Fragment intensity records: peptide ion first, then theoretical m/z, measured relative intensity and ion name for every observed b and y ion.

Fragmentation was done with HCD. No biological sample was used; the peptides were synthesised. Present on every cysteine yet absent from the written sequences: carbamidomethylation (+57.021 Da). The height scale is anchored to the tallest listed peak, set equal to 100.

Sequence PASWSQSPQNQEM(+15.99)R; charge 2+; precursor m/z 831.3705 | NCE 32
169.097;37[b2] 175.119;10[y1] 256.129;63[b3] 322.154;13[y2] 442.208;16[b4]
451.197;11[y3] 459.709;6[y7++] 503.225;3[y8++] 529.241;11[b5] 579.255;11[y4]
610.770;2[y10++] 657.299;14[b6] 693.298;12[y5] 703.810;3[y11++] 744.331;14[b7]
747.326;4[y12++] 821.357;5[y6] 918.410;100[y7] 969.442;3[b9] 1005.442;61[y8]
1133.500;24[y9] 1211.544;2[b11] 1220.532;41[y10] 1406.612;9[y11] 1493.644;6[y12]
1564.681;2[y13]

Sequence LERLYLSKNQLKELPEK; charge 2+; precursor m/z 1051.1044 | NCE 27
373.208;71[y3] 486.292;28[y4] 615.335;12[y5] 743.941;6[b12++] 788.466;7[b6]
808.462;17[b13++] 856.514;9[y7] 865.004;100[b14++] 913.530;10[b15++] 930.041;7[y15++]
978.052;38[b16++] 1003.594;6[b8] 1226.710;5[y10] 1358.779;8[b11] 1486.874;9[b12]
1615.917;9[b13] 1729.001;24[b14]

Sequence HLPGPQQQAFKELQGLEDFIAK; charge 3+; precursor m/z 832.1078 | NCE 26
147.113;2[y1] 218.150;4[y2] 251.150;96[b2] 478.302;4[y4] 737.894;2[b13++]
801.923;2[b14++] 892.477;7[y8] 957.490;2[b9] 1009.010;2[b18++] 1020.536;4[y9]
1045.549;2[y18++] 1074.060;4[y19++] 1104.558;2[b10] 1122.587;100[y20++] 1133.620;4[y10]

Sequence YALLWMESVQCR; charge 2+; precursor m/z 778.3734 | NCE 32
175.119;6[y1] 235.108;59[b2] 335.150;5[y2] 348.192;47[b3] 461.276;5[b4]
463.208;8[y3] 562.277;6[y4] 647.355;5[b5] 649.309;24[y5] 778.351;43[y6]
909.392;72[y7] 1095.471;100[y8] 1208.555;31[y9] 1321.639;8[y10] 1392.676;3[y11]

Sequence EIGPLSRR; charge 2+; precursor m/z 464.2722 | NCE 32
175.119;51[y1] 243.134;11[b2] 300.155;1[b3] 314.698;26[y5++] 331.220;3[y2]
343.209;78[y6++] 399.751;100[y7++] 418.252;5[y3] 531.336;2[y4] 628.389;8[y5]
685.410;33[y6] 753.425;14[b7]

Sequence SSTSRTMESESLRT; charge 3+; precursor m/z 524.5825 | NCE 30
120.066;2[y1] 175.071;15[b2] 276.167;4[y2] 346.682;2[y6++] 389.251;4[y3]
476.283;29[y4] 519.252;2[b5] 605.325;13[y5] 620.300;4[b6] 648.814;30[y11++]
692.357;25[y6] 699.338;100[y12++] 742.854;21[y13++] 751.340;5[b7] 821.400;9[y7]
880.383;6[b8] 967.415;1[b9]